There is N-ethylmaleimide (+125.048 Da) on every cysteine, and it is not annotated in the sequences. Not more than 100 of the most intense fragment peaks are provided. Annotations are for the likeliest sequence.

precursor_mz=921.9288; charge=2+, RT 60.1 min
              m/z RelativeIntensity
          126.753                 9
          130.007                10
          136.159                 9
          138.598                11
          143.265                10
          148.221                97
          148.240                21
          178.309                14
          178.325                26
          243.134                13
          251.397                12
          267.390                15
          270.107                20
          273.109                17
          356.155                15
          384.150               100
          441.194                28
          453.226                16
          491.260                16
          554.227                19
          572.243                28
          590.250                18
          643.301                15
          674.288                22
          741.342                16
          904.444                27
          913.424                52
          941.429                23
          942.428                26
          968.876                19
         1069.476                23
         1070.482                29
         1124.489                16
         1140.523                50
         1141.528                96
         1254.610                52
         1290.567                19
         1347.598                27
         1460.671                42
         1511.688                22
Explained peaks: 741.342 y7, 941.429 y9, 1069.476 y10, 1140.523 y11, 243.134 b2, 590.250 b5, 441.194 b4-H2O, 572.243 b5-H2O, 913.424 p-NH3(2+), 942.428 y9 iso1, 1070.482 y10 iso1
Peptide: EIESMIAQAEAHAEADK
Assignment confidence: very likely, 90%
PTMs: none
Elemental formula: C76H123N21O30S
Mass error: -1.9 ppm
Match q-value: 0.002

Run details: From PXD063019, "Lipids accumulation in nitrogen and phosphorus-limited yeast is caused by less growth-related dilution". Organisms in this study: Yarrowia lipolytica and Rhodotorula toruloides. The sample: strain: IFO0880; material: cells; method: label-free data-dependent acquisition, Orbitrap Fusion Lumos. For digestion, trypsin was used. Fragmentation: HCD.